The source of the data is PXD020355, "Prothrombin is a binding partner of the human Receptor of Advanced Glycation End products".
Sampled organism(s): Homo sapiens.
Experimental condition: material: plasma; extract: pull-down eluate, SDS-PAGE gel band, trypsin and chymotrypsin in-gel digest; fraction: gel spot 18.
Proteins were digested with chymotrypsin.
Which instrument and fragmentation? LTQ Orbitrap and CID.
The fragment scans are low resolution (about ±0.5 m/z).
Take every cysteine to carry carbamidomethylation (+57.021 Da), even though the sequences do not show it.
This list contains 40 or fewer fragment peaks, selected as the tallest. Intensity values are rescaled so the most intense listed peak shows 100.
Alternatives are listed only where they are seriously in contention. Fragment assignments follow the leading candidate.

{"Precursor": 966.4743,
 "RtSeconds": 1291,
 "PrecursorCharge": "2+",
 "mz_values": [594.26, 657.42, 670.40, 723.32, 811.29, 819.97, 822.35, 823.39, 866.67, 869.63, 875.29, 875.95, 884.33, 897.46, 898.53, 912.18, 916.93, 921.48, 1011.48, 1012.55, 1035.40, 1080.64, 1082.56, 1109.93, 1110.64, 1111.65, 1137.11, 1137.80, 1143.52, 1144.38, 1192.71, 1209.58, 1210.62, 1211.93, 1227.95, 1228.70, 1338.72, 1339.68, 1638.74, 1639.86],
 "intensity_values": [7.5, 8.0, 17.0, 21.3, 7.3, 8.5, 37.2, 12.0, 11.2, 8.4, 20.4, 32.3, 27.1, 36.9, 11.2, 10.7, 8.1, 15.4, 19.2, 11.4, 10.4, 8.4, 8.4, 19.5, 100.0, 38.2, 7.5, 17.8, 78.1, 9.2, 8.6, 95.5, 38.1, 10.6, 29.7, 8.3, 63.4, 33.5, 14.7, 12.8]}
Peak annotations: [(594.26, "y5"), (723.32, "y6 +E"), (822.35, "y7 +V"), (921.48, "y8 +V"), (1035.40, "y9 +N"), (916.93, "y16^2"), (670.40, "b6"), (897.46, "b8 +NI"), (1011.48, "b9 +N"), (1110.64, "b10 +V"), (1209.58, "b11 +V"), (1338.72, "b12 +E"), (1638.74, "b15 +GNE"), (819.97, "b15^2"), (1192.71, "b11-NH3"), (1082.56, "a10"), (823.39, "y7 M+1"), (898.53, "b8 M+1"), (1012.55, "b9 M+1"), (1111.65, "b10 M+1"), (1210.62, "b11 M+1"), (1339.68, "b12 M+1"), (1639.86, "b15 M+1")]
What it could be:
1. VRLGEDNINVVEGNEQF - confident
Elemental formula: C82H130N24O30; Theoretical neutral mass: 1930.9385 Da; Precursor error: -2.3 ppm; Bonds covered: 8 of 16; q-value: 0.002; Protein: Serine protease 1 (PRSS1, P00760); Species: Bos taurus; Neutral mass: 1930.934 Da; Specificity: one end was not made by the enzyme; Order not shown by the fragments: R2-D6, N7-I8, G13-E15, Q16-F17